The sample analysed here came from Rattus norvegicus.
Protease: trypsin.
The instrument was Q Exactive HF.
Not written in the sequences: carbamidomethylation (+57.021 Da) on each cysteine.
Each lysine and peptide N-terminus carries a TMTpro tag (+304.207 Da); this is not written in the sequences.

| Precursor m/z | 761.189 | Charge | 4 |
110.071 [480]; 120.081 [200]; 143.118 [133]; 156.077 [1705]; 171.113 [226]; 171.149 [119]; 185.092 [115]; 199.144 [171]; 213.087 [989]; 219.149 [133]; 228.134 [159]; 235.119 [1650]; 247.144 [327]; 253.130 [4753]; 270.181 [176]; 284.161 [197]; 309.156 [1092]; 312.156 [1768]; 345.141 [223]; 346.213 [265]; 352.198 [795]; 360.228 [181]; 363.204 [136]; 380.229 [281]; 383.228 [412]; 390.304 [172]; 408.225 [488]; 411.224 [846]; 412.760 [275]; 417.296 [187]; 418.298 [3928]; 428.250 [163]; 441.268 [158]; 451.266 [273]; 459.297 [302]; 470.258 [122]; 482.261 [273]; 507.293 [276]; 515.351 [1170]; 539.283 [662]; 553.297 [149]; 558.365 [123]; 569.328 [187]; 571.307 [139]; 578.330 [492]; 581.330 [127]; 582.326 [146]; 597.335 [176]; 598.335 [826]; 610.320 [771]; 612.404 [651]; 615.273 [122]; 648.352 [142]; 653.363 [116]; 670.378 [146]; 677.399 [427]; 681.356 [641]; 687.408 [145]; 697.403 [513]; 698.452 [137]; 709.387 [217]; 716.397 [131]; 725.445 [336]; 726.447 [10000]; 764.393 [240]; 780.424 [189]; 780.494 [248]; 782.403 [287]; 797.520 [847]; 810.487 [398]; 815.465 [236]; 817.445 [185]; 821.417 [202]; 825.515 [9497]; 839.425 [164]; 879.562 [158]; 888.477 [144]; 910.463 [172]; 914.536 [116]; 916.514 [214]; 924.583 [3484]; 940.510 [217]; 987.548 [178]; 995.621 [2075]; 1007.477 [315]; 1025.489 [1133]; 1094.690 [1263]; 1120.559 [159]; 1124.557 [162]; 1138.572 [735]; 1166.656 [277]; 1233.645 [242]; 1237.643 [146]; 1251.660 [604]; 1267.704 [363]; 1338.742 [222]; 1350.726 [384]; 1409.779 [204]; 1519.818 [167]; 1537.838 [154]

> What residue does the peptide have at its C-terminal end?
H = histidine.

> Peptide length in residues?
Number of residues: 27.

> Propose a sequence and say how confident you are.
LPPNVVAVPDVVQAATGADILVFVVPH (confidence 99%)

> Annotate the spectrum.
110.071 = Imm-H, 120.081 = Imm-F, 143.118 = int VA-CO, 156.077 = y1, 171.113 = int VA, 171.149 = int VV-CO, 185.092 = int PD-CO, 199.144 = int VV, 213.087 = int PD, 219.149 = int VF-CO, 228.134 = int VQ, 235.119 = y2-H2O, 247.144 = int VF, 253.130 = y2, 270.181 = int VVA, 309.156 = int PPN, 312.156 = int VPD, 345.141 = int TGAD, 346.213 = int VFV, 352.198 = y3, 360.228 = int LVF, 390.304 = a1, 408.225 = int PPNV, 411.224 = int VPDV, 418.298 = b1, 441.268 = int DILV, 451.266 = y4, 459.297 = int LVFV, 507.293 = int PPNVV, 515.351 = b2, 539.283 = int PDVVQ, 578.330 = int PPNVVA, 598.335 = y5, 610.320 = int PDVVQA, 612.404 = b3, 697.403 = y6, 698.452 = a4, 726.447 = b4, 797.520 = a5, 810.487 = y7, 825.515 = b5, 924.583 = b6, 995.621 = b7, 1094.690 = b8, 1166.656 = y11, 1267.704 = y12, 1338.742 = y13, 1409.779 = y14, 1519.818 = y15-H2O, 1537.838 = y15

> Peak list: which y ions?
y1, y2, y3, y4, y5, y6, y7, y11, y12, y13, y14 and y15.

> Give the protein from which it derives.
Glycerol-3-phosphate dehydrogenase [NAD(+)], cytoplasmic (Gpd1, O35077), residues 69 to 95.